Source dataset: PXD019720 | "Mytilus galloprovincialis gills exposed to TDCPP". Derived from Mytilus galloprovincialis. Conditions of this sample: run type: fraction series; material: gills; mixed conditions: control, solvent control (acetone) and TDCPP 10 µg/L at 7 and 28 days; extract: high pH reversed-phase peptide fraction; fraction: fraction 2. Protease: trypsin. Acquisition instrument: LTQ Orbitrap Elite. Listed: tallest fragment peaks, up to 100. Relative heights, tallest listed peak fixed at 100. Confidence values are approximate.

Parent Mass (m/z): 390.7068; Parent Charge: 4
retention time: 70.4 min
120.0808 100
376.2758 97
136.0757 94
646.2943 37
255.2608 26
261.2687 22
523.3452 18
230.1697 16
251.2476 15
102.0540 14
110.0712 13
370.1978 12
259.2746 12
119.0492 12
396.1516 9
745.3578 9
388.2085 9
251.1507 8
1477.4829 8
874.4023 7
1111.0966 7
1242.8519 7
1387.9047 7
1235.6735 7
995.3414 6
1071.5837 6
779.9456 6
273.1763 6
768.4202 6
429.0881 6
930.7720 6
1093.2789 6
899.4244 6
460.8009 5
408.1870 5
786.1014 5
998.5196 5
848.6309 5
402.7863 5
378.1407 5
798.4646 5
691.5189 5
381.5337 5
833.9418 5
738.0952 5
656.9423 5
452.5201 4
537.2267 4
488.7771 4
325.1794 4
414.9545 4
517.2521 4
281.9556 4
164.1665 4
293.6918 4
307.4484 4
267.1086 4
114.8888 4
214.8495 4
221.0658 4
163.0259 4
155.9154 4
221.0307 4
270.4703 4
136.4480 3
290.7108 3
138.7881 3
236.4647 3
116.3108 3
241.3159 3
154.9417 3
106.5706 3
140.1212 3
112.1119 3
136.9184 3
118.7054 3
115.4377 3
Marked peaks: 102.0540 -> imm. E; 110.0712 -> imm. H; 120.0808 -> imm. F; 136.0757 -> imm. Y; 230.1697 -> whole tag; 251.1507 -> b2; 267.1086 -> int. HE; 370.1978 -> b3-H2O; 376.2758 -> y1; 378.1407 -> int. HEE-H2O; 388.2085 -> b3; 396.1516 -> int. HEE; 517.2521 -> b4; 523.3452 -> y2; 646.2943 -> b5; 745.3578 -> b6; 874.4023 -> b7
Best hit: HLHEEVEYFK(tmt)
Probability: 99%
Alternatives: -
Elemental formula: C70[13C]4H107N16[15N]O20 | Calculated monoisotopic mass: 1558.7983 Da | Precursor mass error: -0.1 ppm | Intensity explained: 57% | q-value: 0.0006 | Stretches of unproven order: H1-L2